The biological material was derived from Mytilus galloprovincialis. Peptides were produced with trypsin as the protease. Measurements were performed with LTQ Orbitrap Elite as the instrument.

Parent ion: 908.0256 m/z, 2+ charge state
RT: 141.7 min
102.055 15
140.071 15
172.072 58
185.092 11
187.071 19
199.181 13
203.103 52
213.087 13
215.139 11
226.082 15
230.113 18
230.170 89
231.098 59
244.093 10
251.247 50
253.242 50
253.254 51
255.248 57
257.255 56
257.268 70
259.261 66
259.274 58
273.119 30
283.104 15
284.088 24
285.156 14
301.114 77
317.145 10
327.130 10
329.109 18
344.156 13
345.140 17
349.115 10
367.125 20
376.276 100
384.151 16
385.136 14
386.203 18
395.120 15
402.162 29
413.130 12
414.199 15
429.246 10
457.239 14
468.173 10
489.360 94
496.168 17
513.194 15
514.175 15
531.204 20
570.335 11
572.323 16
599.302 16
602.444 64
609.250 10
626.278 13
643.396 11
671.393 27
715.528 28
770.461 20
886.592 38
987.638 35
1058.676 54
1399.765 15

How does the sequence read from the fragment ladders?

Taking the precursor at m/z 908.0256 with its charge of 2+, we get a neutral mass of 1814.037 Da.

Start at 19.018 (water plus a proton) and follow the y series from the C-terminus:
y1 376.276: +357.258 = K(+229.16)
y2 489.360: +113.084 = L/I
y3 602.444: +113.084 = L/I
y4 715.528: +113.084 = L/I
y6 886.592: +171.064 = a gap consistent with G + N
y7 987.638: +101.046 = T
y8 1058.676: +71.038 = A
Step from the last y ion to MH+: 756.37 = an unassigned stretch

From a start of one proton (1.007), the b ions read from the N-terminal end:
b2 231.098: +230.091 = a gap consistent with E + T, or M + V
b3 345.140: +114.042 = N
b4 402.162: +57.022 = G
b5 531.204: +129.042 = E

The complement of y 1058.676 lies 226.17 from b 531.204: a gap consistent with L/I + L/I

Combined: [230.091]NGE[226.17]AT[171.064]LLLK[TMT6plex]. These steps give only the mass of each gap. Any L could be I.

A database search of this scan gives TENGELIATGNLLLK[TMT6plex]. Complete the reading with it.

- TE: calculated 230.090, observed 230.091
- LI: calculated 226.168, observed 226.17
- GN: calculated 171.064, observed 171.064
Peptide mass: 1814.035 Da (calculated).

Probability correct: 99%
Explained peaks:
immonium E	102.055
a2	203.103
b2-H2O	213.087
internal ATG	230.113
tag ion	230.170
b2	231.098
internal TGN	273.119
internal ENG-H2O	283.104
internal GNL	285.156
internal ENG	301.114
a3	317.145
b3-H2O	327.130
internal ATGN	344.156
b3	345.140
y1	376.276
b4-H2O	384.151
b4-NH3	385.136
internal TGNL	386.203
b4	402.162
internal NGEL	414.199
y2	489.360
b5-H2O	513.194
b5-NH3	514.175
b5	531.204
y3	602.444
b6-H2O	626.278
y4	715.528
y6	886.592
y7	987.638
y8	1058.676